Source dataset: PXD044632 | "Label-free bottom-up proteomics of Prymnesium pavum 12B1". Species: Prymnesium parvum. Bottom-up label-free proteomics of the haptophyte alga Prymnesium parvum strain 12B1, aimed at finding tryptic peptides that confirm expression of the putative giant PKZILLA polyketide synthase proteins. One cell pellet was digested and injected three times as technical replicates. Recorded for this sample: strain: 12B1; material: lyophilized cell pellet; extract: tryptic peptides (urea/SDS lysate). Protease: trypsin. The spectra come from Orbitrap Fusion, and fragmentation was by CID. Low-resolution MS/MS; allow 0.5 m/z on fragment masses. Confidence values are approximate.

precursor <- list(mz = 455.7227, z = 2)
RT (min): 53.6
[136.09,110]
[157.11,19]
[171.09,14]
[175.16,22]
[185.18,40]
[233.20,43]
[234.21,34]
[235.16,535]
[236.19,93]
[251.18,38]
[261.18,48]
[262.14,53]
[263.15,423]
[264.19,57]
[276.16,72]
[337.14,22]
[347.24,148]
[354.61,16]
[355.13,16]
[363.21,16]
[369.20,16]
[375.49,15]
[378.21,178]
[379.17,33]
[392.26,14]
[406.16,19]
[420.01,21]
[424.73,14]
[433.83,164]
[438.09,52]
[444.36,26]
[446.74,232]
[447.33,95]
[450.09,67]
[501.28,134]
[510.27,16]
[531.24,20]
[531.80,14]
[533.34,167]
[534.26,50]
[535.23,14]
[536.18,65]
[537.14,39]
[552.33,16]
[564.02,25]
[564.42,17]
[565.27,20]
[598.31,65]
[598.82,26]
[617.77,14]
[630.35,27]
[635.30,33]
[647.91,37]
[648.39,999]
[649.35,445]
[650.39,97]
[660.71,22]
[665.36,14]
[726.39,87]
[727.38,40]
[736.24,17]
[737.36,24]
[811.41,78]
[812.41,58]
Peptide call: VYDWATR (confident)
PTMs: none | Molecular formula: C42H59N11O12 | Calculated mass: 909.4345 Da | Mass error: -4.0 ppm | Matched intensity: 65% | Protein match: Large ribosomal subunit protein uL15/eL18 domain-containing protein (AB1Y20_007127, A0AB34J2S0) | Protein positions: 40-46 | Taxon: Prymnesium parvum
What each peak is: y1 +R at 175.16, y2 +T at 276.16, y3 +A at 347.24, y4 +W at 533.34, y5 +D at 648.39, y6 +Y at 811.41, b2 +VY at 263.15, b3 +D at 378.21, b5 +WA at 635.30, y5-18 at 630.35, a2 at 235.16, p-18(2+) at 446.74, Y immonium at 136.09, b3 13C at 379.17, y4 13C at 534.26, y5 13C at 649.35